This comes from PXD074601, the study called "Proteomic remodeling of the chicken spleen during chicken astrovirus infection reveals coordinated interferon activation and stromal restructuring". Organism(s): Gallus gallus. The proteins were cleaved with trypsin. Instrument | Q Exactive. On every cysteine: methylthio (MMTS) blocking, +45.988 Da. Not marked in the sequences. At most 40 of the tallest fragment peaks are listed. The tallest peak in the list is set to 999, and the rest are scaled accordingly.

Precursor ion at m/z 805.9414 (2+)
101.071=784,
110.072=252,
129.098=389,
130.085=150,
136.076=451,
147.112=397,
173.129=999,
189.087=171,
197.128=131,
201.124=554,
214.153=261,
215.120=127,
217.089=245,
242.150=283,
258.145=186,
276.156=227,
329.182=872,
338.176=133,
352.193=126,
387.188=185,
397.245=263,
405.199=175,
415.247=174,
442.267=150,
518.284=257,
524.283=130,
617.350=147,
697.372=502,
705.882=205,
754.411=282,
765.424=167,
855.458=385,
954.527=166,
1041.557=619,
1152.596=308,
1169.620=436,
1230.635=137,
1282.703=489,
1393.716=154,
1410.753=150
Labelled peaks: 101.07: imm(Q), 110.07: imm(H), 130.09: y1-NH3, 147.11: y1, 173.13: a2, 201.12: b2, 242.15: int(QL), 258.15: y2-H2O, 276.16: y2, 329.18: b3, 387.19: y3-H2O, 405.20: y3, 442.27: b4, 518.28: y4, 617.35: y5, 697.37: y12-NH3 2+, 705.88: y12 2+, 754.41: y6, 855.46: y7, 954.53: y8, 1041.56: y9, 1152.60: y10-NH3, 1169.62: y10, 1282.70: y11, 1410.75: y12
Top candidate: TVQLQSVTHVIEEK
Estimated probability: 99%
Could also be: none
Formula: C70H119N19O24 | Intensity explained: 75% | Organism: Gallus gallus | Precursor neutral mass: 1609.868 Da | Residues the ladder does not order: T1-V2